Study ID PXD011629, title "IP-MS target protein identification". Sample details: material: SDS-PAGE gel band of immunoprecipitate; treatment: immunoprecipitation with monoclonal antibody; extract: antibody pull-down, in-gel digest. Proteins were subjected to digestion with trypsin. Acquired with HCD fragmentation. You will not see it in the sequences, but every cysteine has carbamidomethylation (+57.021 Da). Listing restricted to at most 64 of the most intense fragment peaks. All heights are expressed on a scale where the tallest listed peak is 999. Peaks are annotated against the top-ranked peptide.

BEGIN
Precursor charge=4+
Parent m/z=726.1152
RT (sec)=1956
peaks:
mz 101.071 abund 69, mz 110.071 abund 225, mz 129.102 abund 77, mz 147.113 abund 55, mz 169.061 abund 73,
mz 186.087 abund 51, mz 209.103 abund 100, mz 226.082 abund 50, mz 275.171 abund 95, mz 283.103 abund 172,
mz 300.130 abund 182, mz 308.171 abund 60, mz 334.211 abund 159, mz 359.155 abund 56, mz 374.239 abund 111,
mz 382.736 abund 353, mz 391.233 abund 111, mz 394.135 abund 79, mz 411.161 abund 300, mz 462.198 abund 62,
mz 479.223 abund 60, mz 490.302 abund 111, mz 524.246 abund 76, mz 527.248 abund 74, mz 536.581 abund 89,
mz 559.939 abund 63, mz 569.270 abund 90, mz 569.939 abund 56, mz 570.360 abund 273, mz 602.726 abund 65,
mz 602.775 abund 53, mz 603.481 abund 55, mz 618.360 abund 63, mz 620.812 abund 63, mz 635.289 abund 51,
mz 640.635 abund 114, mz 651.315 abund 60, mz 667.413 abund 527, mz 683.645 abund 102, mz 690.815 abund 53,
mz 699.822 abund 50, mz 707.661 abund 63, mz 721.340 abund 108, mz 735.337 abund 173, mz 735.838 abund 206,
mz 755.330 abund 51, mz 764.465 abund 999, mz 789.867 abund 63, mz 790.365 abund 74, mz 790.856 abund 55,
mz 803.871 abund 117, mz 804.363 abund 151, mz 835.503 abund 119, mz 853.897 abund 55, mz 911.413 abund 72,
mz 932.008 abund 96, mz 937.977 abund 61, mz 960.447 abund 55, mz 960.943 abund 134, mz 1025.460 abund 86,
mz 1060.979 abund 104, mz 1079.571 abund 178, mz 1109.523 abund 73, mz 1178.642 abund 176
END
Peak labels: 147.113 y(1) | 275.171 y(3) | 374.239 y(4) | 570.360 y(6) | 667.413 y(7) | 334.211 y(7)++ | 764.465 y(8) | 382.736 y(8)++ | 835.503 y(9) | 1079.571 y(11) | 1178.642 y(12) | 937.977 y(18)++ | 186.087 b(2) | 300.130 b(3) | 129.102 y(1)-H2O | 169.061 b(2)-NH3 | 283.103 b(3)-NH3 | 411.161 b(4)-NH3 | 524.246 b(5)-NH3 | 651.315 b(6)-H2O | 735.337 b(13)-H2O++ | 803.871 b(14)-H2O++ | 804.363 b(14)-NH3++ | 853.897 b(15)-NH3++ | 960.447 b(17)-H2O++ | 960.943 b(17)-NH3++ | 1025.460 b(18)-NH3++ | 1060.979 b(19)-NH3++ | 101.071 a(1) | 391.233 int. PPPV | 490.302 int. PPPVV | 110.071 imm H | 735.838 b(13)-H2O++ isotope
Putative peptide: QGNQLQMQVHEGHHVVDEAPPPVVGAK (90%)
PTMs: none | Elemental formula: C125H197N39O39S | Calculated mass: 2900.4352 Da | Share of listed intensity explained: 72% | Backbone bonds with an ion: 12 of 26 | Protein match: Next to BRCA1 gene 1 protein (NBR1, Q14596) | Protein's organism: Homo sapiens | Precursor neutral mass: 2900.432 Da | Order not fixed by the main ion series: Q1-G2, Q4-V9, H10-V15, D17-E18, P22-V23, G25-A26